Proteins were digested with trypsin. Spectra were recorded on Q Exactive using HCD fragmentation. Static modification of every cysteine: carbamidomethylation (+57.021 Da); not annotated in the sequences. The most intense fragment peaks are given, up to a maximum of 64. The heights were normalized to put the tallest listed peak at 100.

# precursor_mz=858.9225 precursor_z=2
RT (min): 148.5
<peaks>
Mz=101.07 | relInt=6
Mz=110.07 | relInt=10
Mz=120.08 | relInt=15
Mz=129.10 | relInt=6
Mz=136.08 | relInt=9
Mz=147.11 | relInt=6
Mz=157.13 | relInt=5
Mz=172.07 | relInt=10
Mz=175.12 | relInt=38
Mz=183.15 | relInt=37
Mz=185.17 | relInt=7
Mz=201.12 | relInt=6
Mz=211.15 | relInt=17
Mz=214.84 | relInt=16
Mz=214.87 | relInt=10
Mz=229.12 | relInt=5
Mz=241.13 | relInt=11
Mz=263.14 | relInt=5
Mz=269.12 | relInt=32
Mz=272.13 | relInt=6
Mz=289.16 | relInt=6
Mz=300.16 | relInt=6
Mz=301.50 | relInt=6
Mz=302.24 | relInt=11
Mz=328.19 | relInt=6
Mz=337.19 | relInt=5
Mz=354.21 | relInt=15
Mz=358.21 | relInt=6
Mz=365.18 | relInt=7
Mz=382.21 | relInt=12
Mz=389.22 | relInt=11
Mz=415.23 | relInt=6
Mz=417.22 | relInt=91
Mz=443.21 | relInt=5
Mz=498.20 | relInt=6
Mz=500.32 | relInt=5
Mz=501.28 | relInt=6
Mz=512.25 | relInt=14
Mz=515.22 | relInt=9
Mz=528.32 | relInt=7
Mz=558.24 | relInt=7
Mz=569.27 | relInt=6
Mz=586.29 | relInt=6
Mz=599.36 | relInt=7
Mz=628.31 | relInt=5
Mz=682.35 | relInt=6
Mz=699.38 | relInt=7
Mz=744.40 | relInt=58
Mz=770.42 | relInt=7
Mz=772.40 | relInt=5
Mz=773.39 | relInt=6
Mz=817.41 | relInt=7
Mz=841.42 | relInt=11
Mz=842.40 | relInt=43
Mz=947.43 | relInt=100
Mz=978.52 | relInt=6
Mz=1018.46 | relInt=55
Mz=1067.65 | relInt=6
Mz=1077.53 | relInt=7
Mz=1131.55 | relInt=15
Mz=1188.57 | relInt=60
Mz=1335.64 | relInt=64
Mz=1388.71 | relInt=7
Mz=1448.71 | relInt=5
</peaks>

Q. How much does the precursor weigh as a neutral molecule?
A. Neutral mass: 1715.830 Da; formula: (m/z − 1.00728) × 2.

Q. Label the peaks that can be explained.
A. 101.07 -> imm(Q), 120.08 -> imm(F), 172.07 -> b2, 175.12 -> y1, 183.15 -> internal PI-CO, 211.15 -> internal PI, 241.13 -> a3, 269.12 -> b3, 272.13 -> y2-H2O, 354.21 -> a4, 358.21 -> internal PIF, 365.18 -> b4-NH3, 382.21 -> b4, 389.22 -> y3, 415.23 -> internal PIFG, 512.25 -> b5-NH3, 528.32 -> internal PIFGL, 569.27 -> b6-NH3, 599.36 -> internal PIFGLA, 682.35 -> b7-NH3, 699.38 -> b7, 770.42 -> b8, 773.39 -> y14++, 947.43 -> y8, 1018.46 -> y9, 1131.55 -> y10, 1188.57 -> y11, 1335.64 -> y12, 1448.71 -> y13

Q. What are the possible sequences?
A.
- GNPIFGLAPMQSDVDR (98%)

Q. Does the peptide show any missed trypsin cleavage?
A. No missed sites.

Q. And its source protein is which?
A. Alkaline phosphatase, tissue-nonspecific isozyme (ALPL, Q92058, Gallus gallus), residues 391 to 406.